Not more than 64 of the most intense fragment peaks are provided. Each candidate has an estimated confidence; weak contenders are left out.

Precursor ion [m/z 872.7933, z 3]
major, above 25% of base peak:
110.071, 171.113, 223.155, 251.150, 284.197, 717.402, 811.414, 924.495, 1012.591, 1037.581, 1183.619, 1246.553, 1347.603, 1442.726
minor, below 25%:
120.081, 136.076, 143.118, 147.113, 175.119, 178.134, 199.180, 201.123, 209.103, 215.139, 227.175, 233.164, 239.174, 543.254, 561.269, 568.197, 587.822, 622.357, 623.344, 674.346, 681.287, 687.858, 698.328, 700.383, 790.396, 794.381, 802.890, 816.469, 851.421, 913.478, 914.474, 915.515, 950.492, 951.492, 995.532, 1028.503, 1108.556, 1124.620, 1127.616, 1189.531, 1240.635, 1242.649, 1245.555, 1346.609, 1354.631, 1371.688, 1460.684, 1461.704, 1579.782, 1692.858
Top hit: HISC(cam)SLLILHAEDDPVVPFQLGR
Certainty: firm, 99%
Modifications: carbamidomethylation on C4
Chemical formula: C117H186N32O34S
Monoisotopic mass: 2615.3530 Da
Mass error: +1.9 ppm
Intensity explained: 68%
Bond coverage: 14 of 22
From protein: Lysophosphatidylserine lipase ABHD12 (ABHD12, Q08DW9)
Protein positions: 320-342
Measured neutral mass: 2615.358 Da
Peak identities:
y1+ 175.119
y6+ 717.402
y7+ 816.469
y9+ 1012.591
y10+ 1127.616
y11+ 1242.649
y12+ 1371.688
y13+ 1442.726
y14+ 1579.782
y14++ 790.396
y15+ 1692.858
y21++ 1183.619
b2+ 251.150
b6+ 698.328
b7+ 811.414
b8+ 924.495
b9+ 1037.581
b10++ 587.822
b11++ 623.344
b12++ 687.858
b14++ 802.890
b15++ 851.421
b17++ 950.492
y6-NH3+ 700.383
a2+ 223.155
internal-LL-CO 199.180
internal-IS 201.123
internal-HA 209.103
internal-LL 227.175
imm. H 110.071
imm. F 120.081
Another precursor seems to contribute: AVLITGC(cam)DSGFGFSLAK (2+, m/z 871.94): y1+ 147.113, b2+ 171.113, b3+ 284.197, y6+ 622.357, y9+ 913.478, y10+ 1028.503, y12+ 1245.555, y13+ 1346.609

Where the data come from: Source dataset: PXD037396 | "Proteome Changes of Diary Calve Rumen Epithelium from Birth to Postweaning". The sample is from Bos taurus. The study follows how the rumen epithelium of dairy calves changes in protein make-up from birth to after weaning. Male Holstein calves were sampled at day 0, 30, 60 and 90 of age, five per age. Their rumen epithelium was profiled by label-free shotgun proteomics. Recorded for this sample: strain: Holstein; material: rumen epithelium. Enzyme: trypsin. Data were collected with HCD fragmentation on Q Exactive HF.